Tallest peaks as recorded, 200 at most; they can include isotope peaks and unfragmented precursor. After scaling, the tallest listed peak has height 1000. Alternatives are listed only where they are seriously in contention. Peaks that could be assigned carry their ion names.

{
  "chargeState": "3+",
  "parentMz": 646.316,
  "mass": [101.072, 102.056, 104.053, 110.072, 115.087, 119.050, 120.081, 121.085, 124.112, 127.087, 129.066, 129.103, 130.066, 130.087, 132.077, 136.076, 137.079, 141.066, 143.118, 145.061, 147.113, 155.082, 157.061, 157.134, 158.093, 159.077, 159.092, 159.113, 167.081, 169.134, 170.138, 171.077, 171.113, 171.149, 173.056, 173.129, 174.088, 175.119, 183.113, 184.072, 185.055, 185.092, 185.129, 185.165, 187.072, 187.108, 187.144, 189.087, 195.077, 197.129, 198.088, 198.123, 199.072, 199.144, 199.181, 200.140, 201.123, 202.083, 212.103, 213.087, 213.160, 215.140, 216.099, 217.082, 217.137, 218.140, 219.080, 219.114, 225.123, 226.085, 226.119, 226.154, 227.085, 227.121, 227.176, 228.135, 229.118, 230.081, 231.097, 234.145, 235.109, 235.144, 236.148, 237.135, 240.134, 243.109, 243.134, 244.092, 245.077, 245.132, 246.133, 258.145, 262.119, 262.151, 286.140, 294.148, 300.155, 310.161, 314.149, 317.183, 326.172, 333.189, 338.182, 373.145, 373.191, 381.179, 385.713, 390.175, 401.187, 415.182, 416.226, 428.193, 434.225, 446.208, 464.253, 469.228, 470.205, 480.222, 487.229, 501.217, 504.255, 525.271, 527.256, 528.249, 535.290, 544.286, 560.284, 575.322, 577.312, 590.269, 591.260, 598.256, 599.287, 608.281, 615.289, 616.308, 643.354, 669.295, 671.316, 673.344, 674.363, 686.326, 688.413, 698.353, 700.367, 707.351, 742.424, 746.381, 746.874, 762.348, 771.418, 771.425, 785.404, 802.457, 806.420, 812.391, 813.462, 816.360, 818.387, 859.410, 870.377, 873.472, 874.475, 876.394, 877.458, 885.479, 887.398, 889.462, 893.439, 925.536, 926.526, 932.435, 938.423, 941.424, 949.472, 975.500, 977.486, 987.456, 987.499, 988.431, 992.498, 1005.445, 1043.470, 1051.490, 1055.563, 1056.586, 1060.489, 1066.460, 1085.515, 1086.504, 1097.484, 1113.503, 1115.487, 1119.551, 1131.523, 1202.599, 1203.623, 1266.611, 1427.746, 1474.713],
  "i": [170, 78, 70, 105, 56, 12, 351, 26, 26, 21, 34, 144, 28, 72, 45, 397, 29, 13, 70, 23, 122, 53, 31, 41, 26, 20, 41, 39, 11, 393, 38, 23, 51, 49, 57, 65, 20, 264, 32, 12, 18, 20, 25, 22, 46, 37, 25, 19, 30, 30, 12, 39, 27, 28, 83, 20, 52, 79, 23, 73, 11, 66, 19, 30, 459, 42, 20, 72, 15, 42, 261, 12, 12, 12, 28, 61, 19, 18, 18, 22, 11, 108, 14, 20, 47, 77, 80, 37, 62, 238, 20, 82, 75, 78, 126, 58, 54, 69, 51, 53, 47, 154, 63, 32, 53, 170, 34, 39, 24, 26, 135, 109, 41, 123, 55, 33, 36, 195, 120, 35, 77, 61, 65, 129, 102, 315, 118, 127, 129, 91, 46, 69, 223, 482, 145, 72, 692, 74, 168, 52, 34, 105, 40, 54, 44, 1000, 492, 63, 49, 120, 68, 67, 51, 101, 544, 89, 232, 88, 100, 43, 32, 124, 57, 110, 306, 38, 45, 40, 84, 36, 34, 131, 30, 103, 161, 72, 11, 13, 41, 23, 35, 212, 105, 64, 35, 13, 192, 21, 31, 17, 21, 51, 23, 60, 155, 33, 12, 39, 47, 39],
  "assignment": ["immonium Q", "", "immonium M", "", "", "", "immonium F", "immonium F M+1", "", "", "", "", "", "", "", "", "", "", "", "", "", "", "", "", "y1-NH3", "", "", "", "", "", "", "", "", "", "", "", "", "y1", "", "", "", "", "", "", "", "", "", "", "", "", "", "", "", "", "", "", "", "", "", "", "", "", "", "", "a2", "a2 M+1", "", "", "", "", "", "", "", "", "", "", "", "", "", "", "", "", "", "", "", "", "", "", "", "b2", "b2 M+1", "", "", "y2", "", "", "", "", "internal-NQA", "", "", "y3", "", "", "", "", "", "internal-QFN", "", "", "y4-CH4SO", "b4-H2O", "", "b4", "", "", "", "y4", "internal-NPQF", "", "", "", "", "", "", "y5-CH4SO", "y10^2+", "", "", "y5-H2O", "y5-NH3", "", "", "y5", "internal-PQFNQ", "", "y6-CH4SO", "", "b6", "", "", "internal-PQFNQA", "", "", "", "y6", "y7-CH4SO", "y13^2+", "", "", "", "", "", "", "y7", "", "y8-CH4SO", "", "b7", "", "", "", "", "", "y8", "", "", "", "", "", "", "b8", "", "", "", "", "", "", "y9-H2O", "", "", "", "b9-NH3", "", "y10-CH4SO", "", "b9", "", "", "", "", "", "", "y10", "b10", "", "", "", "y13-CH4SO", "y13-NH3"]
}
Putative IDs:
1) LMSNPQFNQAVVQM[Oxidation]ASR 0.99
PTMs: oxidation on M14; Formula: C81H133N25O26S2; Calculated monoisotopic mass: 1935.9295 Da; Intensity explained: 48%; Bonds covered: 13 of 16; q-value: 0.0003; Protein: STI1 domain-containing protein (Tb06.4F7.320, Q585Z8); Protein positions: 295-311; Organism: Trypanosoma brucei; Order taken from the database: L1-M2, S3-N4, P5-Q6

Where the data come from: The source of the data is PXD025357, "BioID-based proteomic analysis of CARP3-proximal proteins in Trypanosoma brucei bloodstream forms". Species sampled: Trypanosoma brucei. The study asks which proteins lie close to the flagellar tip protein CARP3, which is needed for social motility and tsetse fly salivary gland colonization in Trypanosoma brucei. Experimental condition: material: cells; time: bloodstream form. The sample was digested using trypsin. Which instrument? Q Exactive. Fragment m/z values are singly charged equivalents where a charge could be assigned, and as recorded otherwise.